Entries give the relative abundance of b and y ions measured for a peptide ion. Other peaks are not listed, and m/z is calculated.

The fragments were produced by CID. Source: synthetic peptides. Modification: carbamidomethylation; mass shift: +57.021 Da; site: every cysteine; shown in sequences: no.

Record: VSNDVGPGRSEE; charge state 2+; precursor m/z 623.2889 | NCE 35
301.151	2	b3
364.135	4	y3
415.704	2	y8(2+)
416.178	17	b4
473.217	4	y9(2+)
485.241	3	b10(2+)
515.246	24	b5
520.236	6	y4
530.239	15	y10(2+)
549.762	29	b11(2+)
572.267	17	b6
573.755	14	y11(2+)
577.258	6	y5
674.310	31	y6
726.342	3	b8
731.332	100	y7
830.400	24	y8
882.443	13	b9
945.427	7	y9
969.475	7	b10
1059.470	4	y10
1098.517	6	b11
1146.502	2	y11

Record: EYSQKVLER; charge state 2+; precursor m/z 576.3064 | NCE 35
175.119	15	y1
304.162	15	y2
417.246	85	y3
430.253	77	y7(2+)
511.785	100	y8(2+)
516.314	85	y4
644.409	62	y5
735.367	15	b6
772.468	23	y6
859.500	54	y7
977.494	15	b8

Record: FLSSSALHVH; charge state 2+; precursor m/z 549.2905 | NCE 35
156.077	10	y1
255.145	11	y2
261.160	7	b2
288.666	1	y5(2+)
332.182	3	y6(2+)
348.192	18	b3
375.698	7	y7(2+)
392.204	32	y3
419.214	1	y8(2+)
435.224	16	b4
505.288	41	y4
522.256	9	b5
576.325	23	y5
593.293	6	b6
663.357	51	y6
706.377	5	b7
750.389	100	y7
837.421	3	y8
843.436	11	b8
942.504	30	b9
950.505	1	y9

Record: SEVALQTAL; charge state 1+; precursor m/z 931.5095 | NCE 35
316.150	2	b3
387.187	4	b4
432.245	7	y4
500.271	10	b5
545.329	4	y5
616.366	2	y6
628.330	16	b6
715.435	4	y7
729.378	30	b7
800.415	100	b8

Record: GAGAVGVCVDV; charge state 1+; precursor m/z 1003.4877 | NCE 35
356.193	2	b5
413.214	5	b6
492.212	13	y4
512.283	23	b7
591.281	5	y5
648.302	18	y6
672.313	34	b8
747.371	35	y7
771.382	90	b9
818.408	13	y8
875.429	30	y9
886.409	100	b10
946.466	9	y10

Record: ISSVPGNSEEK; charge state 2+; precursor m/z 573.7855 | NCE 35
201.123	4	b2
288.155	1	b3
380.677	13	y7(2+)
387.224	11	b4
405.198	1	y3
517.243	2	y10(2+)
541.298	2	b6
663.294	2	y6
760.347	100	y7
859.416	3	y8
946.448	12	y9
1033.480	2	y10

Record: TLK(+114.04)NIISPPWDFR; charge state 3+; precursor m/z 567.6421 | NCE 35
175.119	1	y1
215.139	3	b2
322.187	12	y2
342.706	3	b5(2+)
360.677	5	y5(2+)
399.248	23	b6(2+)
409.203	100	y6(2+)
437.214	2	y3
442.764	16	b7(2+)
452.719	43	y7(2+)
457.277	3	b3
491.290	6	b8(2+)
509.261	4	y8(2+)
539.816	11	b9(2+)
622.825	1	y10(2+)
623.294	4	y4
684.404	13	b5
690.370	5	b11(2+)
720.346	17	y5
743.894	16	y11(2+)
797.488	22	b6
817.399	20	y6
884.520	24	b7
904.431	34	y7

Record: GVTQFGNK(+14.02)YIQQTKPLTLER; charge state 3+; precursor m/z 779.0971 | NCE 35
258.145	3	b3
304.162	1	y2
316.192	1	y5(2+)
364.719	2	y6(2+)
386.203	2	b4
417.246	2	y3
423.727	7	b8(2+)
428.766	6	y7(2+)
479.290	3	y8(2+)
505.259	2	b9(2+)
518.293	6	y4
533.272	3	b5
543.319	5	y9(2+)
561.801	2	b10(2+)
590.293	4	b6
607.349	7	y10(2+)
631.377	5	y5
663.891	6	y11(2+)
689.859	7	b12(2+)
704.336	6	b7
728.430	100	y6
740.383	8	b13(2+)
745.422	12	y12(2+)
804.431	4	b14(2+)
816.478	8	y13(2+)
846.447	5	b8
852.957	2	b15(2+)
856.525	20	y7
873.499	7	y14(2+)
902.010	45	y15(2+)
909.499	2	b16(2+)
957.573	19	y8
960.023	3	b17(2+)
975.544	29	y16(2+)
1009.510	11	b9
1016.565	4	b18(2+)
1039.573	27	y17(2+)
1081.086	13	b19(2+)
1085.631	13	y9
1090.097	16	y18(2+)
1122.594	20	b10
1213.690	7	y10
1250.653	12	b11
1326.774	1	y11
1378.711	7	b12
1479.759	2	b13
1607.854	1	b14

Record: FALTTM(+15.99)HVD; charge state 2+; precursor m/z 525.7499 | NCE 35
219.113	50	b2
233.113	2	y2
332.197	19	b3
370.172	7	y3
409.697	7	b7(2+)
416.697	57	y7(2+)
433.245	15	b4
452.216	5	y8(2+)
459.231	50	b8(2+)
517.208	47	y4
618.255	47	y5
681.328	2	b6
719.303	89	y6
818.387	6	b7
832.387	100	y7
903.424	9	y8

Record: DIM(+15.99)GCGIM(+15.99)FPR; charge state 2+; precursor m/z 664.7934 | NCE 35
229.118	1	b2
272.172	15	y2
376.154	11	b3
419.240	25	y3
433.175	3	b4
448.710	2	y7(2+)
550.738	100	y9(2+)
566.276	37	y4
593.206	12	b5
607.280	10	y10(2+)
650.227	8	b6
679.360	8	y5
736.381	35	y6
763.311	16	b7
896.412	11	y7
910.347	16	b8
953.433	49	y8
1057.415	16	b9
1100.469	6	y9
1154.468	2	b10

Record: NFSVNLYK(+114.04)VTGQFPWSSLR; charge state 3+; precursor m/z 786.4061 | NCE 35
262.119	14	b2
288.203	2	y2
349.151	4	b3
373.203	15	y6(2+)
375.235	4	y3
446.737	11	y7(2+)
448.219	3	b4
462.267	8	y4
510.767	4	y8(2+)
539.277	5	y9(2+)
540.777	3	b8(2+)
562.262	3	b5
589.801	11	y10(2+)
590.311	14	b9(2+)
639.336	12	y11(2+)
640.835	13	b10(2+)
648.346	10	y5
669.346	5	b11(2+)
675.346	16	b6
733.375	15	b12(2+)
745.399	100	y6
760.404	15	y12(2+)
806.910	22	b13(2+)
838.409	9	b7
841.936	25	y13(2+)
855.436	2	b14(2+)
892.468	30	y7
898.478	11	y14(2+)
948.476	3	b15(2+)
955.500	33	y15(2+)
991.992	6	b16(2+)
1005.034	56	y16(2+)
1020.526	11	y8
1035.508	1	b17(2+)
1048.550	95	y17(2+)
1077.548	22	y9
1080.547	7	b8
1092.050	3	b18(2+)
1122.084	4	y18(2+)
1178.595	14	y10
1179.616	14	b9
1277.664	3	y11
1280.663	2	b10
1337.685	2	b11
1465.743	2	b12
1612.812	2	b13

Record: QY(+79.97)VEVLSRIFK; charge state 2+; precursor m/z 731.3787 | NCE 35
294.181	21	y2
372.096	10	b2
407.265	10	y3
431.779	3	y7(2+)
471.164	9	b3
496.300	5	y8(2+)
528.250	4	b8(2+)
545.835	13	y9(2+)
563.366	17	y4
584.792	17	b9(2+)
600.207	22	b4
650.398	71	y5
658.326	30	b10(2+)
667.349	19	y10(2+)
699.275	38	b5
763.482	100	y6
812.359	14	b6
862.551	34	y7
899.391	5	b7
991.594	19	y8
1055.492	2	b8
1090.662	20	y9
1168.576	10	b9
1315.645	10	b10
1333.692	2	y10